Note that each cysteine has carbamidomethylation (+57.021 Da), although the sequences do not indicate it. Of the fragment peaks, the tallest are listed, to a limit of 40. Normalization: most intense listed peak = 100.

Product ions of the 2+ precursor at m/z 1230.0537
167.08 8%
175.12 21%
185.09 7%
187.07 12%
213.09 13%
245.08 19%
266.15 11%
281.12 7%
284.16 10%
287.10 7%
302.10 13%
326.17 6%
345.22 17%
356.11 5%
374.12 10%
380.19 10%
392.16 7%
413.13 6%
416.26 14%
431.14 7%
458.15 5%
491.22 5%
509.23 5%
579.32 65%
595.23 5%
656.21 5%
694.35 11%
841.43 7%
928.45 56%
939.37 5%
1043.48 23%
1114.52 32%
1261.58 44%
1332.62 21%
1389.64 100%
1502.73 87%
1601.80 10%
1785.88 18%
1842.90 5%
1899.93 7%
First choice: GEDEEGGPSVLGAFADSFDYAGLR (almost certain, 99%)
Modifications: none; Chemical formula: C107H155N27O40; Error: +0.2 ppm; Precursor neutral mass: 2458.093 Da; Stretches of unproven order: G1-E2, P8-S9, S17-F18, G22-L23
Identified fragments:
1389.64: y13
1502.73: y14
579.32: y5
928.45: y8
1261.58: y11
1114.52: y10
1043.48: y9
175.12: y1
1332.62: y12
245.08: internal ED
1785.88: y17
345.22: y3
416.26: y4
302.10: b3
187.07: b2
694.35: y6
266.15: internal PSV-H2O
284.16: internal PSV
1601.80: y15
374.12: internal EDE
167.08: internal PS-H2O
1899.93: y19
185.09: internal PS
431.14: b4
413.13: b4-H2O
939.37: b10-H2O
656.21: b7-H2O
1842.90: y18
356.11: internal EDE-H2O

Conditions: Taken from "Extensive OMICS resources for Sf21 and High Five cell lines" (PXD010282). Species listed for the study: Spodoptera frugiperda and Trichoplusia ni. The sample: strain: Sf21; material: cells; extract: tryptic peptides, high pH reversed-phase prefractionated; method: MaxQuant Andromeda peak list, HCD FTMS. The protease used was trypsin. Fragment peaks have been charge-reduced to 1+ wherever their charge could be determined.